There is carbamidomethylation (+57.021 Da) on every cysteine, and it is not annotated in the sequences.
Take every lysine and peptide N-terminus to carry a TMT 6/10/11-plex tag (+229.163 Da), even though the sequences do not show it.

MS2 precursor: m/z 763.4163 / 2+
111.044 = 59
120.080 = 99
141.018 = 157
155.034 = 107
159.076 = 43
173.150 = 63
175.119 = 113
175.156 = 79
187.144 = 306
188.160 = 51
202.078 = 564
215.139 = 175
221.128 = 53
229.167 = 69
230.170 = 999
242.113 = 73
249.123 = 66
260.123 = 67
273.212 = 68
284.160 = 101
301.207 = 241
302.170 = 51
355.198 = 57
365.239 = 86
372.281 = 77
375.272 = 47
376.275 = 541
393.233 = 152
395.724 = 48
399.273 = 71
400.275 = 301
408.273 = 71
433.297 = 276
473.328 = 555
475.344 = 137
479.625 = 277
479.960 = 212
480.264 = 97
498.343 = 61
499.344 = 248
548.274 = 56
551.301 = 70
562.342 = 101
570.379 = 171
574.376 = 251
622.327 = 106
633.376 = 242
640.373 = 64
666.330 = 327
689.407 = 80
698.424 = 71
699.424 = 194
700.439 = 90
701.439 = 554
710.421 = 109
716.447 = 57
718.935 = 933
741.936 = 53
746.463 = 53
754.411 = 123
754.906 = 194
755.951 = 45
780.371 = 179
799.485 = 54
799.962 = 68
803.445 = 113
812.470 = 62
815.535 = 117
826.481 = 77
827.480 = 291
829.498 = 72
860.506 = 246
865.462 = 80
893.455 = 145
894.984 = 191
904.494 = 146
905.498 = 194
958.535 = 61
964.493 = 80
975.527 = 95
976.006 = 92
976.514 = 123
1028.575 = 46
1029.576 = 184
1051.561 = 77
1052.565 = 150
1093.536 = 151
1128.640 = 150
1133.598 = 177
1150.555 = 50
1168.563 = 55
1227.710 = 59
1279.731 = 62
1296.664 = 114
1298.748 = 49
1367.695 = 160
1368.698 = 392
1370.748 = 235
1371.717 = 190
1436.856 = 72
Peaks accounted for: 376.28 -> y1 +K; 433.30 -> y2 +G; 562.34 -> y3 +E; 633.38 -> y4 +A; 746.46 -> y5 +I; 860.51 -> y6 +N; 975.53 -> y7 +D; 1133.60 -> y9 +SA; 393.23 -> b1 +Y; 480.26 -> b2 +S; 551.30 -> b3 +A; 666.33 -> b4 +D; 780.37 -> b5 +N; 893.46 -> b6 +I; 964.49 -> b7 +A; 1093.54 -> b8 +E; 1150.56 -> b9 +G; 365.24 -> a1; 865.46 -> a6; 754.41 -> precursor-H2O++; 754.91 -> precursor-NH3++; 230.17 -> intact tag
Match: YSADNIAEGK
Estimated probability: 99%
Formula: C61[13C]8H110N14[15N]2O22
Error: -0.6 ppm
Backbone bonds with an ion: 9 of 9
Order taken from the database: none

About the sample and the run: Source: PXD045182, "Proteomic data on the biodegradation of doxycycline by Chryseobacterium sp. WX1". Sample from Chryseobacterium sp. P567. Sample conditions: strain: WX1; material: cells; time: 24 h; medium: doxycycline degradation medium. Peptides were generated by digestion with trypsin. MS2 spectra: HCD, acquired on Orbitrap Exploris 480.